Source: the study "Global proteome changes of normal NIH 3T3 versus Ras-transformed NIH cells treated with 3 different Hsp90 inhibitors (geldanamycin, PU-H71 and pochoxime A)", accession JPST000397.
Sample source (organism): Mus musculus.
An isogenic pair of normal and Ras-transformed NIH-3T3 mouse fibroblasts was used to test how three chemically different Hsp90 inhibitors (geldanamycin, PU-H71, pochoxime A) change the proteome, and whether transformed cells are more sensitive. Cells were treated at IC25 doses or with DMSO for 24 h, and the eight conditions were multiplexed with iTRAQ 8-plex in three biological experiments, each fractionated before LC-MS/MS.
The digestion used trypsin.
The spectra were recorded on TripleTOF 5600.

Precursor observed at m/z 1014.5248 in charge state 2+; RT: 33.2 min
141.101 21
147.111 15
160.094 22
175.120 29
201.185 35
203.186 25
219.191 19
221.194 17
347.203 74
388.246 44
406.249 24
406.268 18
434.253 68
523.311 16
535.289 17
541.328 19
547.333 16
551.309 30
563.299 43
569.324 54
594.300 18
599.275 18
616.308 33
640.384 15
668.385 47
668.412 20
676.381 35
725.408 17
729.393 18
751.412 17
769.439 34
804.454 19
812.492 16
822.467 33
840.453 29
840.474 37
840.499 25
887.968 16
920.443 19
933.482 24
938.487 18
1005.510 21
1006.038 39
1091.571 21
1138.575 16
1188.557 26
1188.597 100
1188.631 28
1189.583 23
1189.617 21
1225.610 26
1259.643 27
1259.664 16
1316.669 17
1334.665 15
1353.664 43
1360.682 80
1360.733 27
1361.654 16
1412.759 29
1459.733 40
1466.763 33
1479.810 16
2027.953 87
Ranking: {"(+304.21)-TYVTAPGTGFLPGDTAR": "90%"}
PTMs: an iTRAQ 8-plex tag on the N-terminus; Calculated monoisotopic mass: 2027.0631 Da; Bonds covered: 10 of 16; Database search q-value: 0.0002; Protein: tRNA N6-adenosine threonylcarbamoyltransferase (Osgep, Q8BWU5); Protein positions: 31-47; Taxon: Mus musculus; Observed mass: 2027.035 Da; Residues the ladder does not order: P6-T8, G9-F10, P12-D14, T15-A16
Fragment annotation: y1 (175.120), y3 (347.203), b1 (406.268), a2 (541.328), b2-H2O (551.309), b2 (569.324), y6-NH3 (599.275), y6 (616.308), b3 (668.385), y7 (729.393), b4 (769.439), b5-H2O (822.467), b5 (840.474), y9 (933.482), precursor-NH3 2+ (1006.038), y12 (1188.597), y13 (1259.643), y14 (1360.682), b11 (1412.759), y15 (1459.733)